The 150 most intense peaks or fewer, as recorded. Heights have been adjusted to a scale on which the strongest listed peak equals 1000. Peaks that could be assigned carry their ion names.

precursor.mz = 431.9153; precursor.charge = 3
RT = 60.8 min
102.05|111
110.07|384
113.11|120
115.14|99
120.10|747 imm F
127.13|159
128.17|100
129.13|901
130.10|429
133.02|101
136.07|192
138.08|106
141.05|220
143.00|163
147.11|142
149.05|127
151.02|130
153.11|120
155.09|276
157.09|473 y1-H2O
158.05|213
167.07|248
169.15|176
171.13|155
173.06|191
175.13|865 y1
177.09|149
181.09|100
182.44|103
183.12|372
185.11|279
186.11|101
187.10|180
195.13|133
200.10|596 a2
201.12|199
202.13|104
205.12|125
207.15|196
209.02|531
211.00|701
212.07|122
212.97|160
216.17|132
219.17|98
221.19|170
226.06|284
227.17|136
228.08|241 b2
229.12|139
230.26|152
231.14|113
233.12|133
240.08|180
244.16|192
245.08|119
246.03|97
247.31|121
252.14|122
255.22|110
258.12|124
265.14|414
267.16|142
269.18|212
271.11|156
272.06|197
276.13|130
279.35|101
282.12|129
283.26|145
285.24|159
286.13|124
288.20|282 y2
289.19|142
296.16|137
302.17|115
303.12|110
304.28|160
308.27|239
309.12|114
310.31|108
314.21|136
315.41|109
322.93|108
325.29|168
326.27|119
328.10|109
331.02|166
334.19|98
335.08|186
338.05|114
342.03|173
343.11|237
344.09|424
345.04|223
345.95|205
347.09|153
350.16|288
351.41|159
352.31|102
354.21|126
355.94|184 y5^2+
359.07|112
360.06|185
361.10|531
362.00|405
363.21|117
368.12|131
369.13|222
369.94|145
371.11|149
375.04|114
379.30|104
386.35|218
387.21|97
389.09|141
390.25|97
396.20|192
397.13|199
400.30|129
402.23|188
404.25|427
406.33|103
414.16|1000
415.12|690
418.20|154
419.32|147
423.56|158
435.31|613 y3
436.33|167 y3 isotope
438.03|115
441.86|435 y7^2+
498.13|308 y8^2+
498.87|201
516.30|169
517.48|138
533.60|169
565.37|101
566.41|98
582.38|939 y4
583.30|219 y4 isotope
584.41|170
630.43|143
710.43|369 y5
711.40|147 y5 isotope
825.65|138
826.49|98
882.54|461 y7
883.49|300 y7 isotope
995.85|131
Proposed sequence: NLALGDKFFLR (0.99)
Mods: none
Elemental formula: C61H96N16O15
Precursor error: -0.0 ppm
Cleavages seen: 8 of 10
Species: Mus musculus
Order not fixed by the main ion series: N1-L2, G5-D6

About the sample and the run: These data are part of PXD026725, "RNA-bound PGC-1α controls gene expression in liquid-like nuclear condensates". The sample analysed here came from Mus musculus. Protein digestion was performed with trypsin. Expect fragment mass errors of up to 0.5 m/z.